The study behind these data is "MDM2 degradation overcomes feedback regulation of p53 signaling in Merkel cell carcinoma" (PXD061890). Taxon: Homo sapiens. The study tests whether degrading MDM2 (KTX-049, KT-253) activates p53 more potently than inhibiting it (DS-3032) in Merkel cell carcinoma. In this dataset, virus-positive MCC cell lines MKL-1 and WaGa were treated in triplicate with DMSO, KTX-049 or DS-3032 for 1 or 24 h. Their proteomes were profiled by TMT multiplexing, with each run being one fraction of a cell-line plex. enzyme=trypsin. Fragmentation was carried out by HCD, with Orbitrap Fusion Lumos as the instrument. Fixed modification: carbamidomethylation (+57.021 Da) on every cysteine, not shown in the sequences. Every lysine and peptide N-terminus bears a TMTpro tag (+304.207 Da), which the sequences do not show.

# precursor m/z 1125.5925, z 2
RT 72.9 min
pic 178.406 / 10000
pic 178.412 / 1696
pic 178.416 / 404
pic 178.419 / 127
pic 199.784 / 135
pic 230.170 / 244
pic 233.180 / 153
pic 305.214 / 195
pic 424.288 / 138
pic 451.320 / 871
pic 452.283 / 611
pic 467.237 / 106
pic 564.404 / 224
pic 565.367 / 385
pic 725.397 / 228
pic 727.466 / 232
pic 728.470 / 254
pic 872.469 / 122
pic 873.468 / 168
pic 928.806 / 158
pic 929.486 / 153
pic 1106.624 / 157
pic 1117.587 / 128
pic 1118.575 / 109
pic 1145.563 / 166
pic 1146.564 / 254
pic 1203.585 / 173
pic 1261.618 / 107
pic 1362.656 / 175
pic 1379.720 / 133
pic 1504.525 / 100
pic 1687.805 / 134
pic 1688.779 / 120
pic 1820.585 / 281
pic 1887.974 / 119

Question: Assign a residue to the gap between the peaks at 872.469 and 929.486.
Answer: The spacing comes out at 57.017. That corresponds to glycine (G), residue mass 57.021.

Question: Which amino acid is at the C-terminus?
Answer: It is lysine (K).

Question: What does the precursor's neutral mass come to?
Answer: That works out to 2249.170 Da: (m/z − 1.00728) × 2.

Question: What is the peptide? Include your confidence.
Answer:
* FLCFGSEGGTYYIK [confident, 99%]

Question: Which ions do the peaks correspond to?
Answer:
305.214  intact tag
424.288  a1
451.320  y1
452.283  b1
564.404  y2
565.367  b2
725.397  b3
727.466  y3
872.469  b4
929.486  b5
1145.563  b7

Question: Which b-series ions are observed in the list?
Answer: b1, b2, b3, b4, b5 and b7.